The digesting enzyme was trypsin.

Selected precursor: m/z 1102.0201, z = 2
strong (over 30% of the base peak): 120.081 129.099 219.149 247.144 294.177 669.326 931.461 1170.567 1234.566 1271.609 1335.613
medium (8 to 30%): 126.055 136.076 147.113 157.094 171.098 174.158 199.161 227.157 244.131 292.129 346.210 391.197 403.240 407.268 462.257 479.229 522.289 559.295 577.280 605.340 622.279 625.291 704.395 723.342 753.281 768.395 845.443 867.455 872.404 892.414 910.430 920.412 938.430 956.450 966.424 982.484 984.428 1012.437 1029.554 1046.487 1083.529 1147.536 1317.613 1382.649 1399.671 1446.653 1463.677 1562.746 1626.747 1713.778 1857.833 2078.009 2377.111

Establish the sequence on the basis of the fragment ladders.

The precursor ion (m/z 1102.0201, charge 2+) has a neutral mass of 2202.026 Da.

y series, read from the C-terminus, beginning at water plus a proton (19.018):
y1 147.113: +128.095 = K
y2 294.177: +147.064 = F
y3 407.268: +113.091 = L/I
y4 522.289: +115.021 = D
y5 669.326: +147.037 = M(+15.99)
y6 768.395: +99.069 = V
y7 931.461: +163.066 = Y
y8 1046.487: +115.026 = D
y9 1147.536: +101.049 = T
y10 1234.566: +87.030 = S
y11 1335.613: +101.047 = T
y12 1463.677: +128.064 = Q
y13 1626.747: +163.070 = Y
y14 1713.778: +87.031 = S
y16 1857.833: +144.055 = a gap, perhaps G + S
End of the y ladder to MH+: 345.20 = a gap of unknown composition

Reading the b ions from the N-terminus, with a proton (1.007) as the start:
b2 247.144: +246.137 = a gap, perhaps F + V
b3 346.210: +99.066 = V
b4 403.240: +57.030 = G

Joining the ladders at b 403.240 and y 1713.778: 87.02 = S

What the steps support is <gap 246.137>VGSSYQTSTDYVM[Oxidation]DLFK; they leave the rest open. L stands for leucine or isoleucine, which have the same mass.

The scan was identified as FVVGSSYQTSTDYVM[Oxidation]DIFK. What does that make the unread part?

Gap 246.137 -> FV (246.137)
Total: 2202.019 Da calculated, 2202.026 Da from the precursor.

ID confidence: very high, 99%
Peaks accounted for: a_2 219.149, b_2 247.144, y_11 1335.613, y_10 1234.566, F immonium 120.081, y_11-CH4SO 1271.609, y_5 669.326, y_7 931.461, y_10-CH4SO 1170.567, y_2 294.177, y_9 1147.536, y_12-NH3 1446.653, y_8 1046.487, Y immonium 136.076, y_12 1463.677, y_6 768.395, y_1 147.113, y_13 1626.747, y_4 522.289, y_12-CH4SO 1399.671, y_13-CH4SO 1562.746, b_3 346.210, y_14 1713.778, y_16-H2O++ 920.412, internal VGS 244.131, y_8-CH4SO 982.484, internal YQ 292.129, y_12-H2O++ 723.342, y_3 407.268, y_6-CH4SO 704.395, b_4 403.240, b_6-H2O 559.295, y_11-H2O 1317.613, y_16 1857.833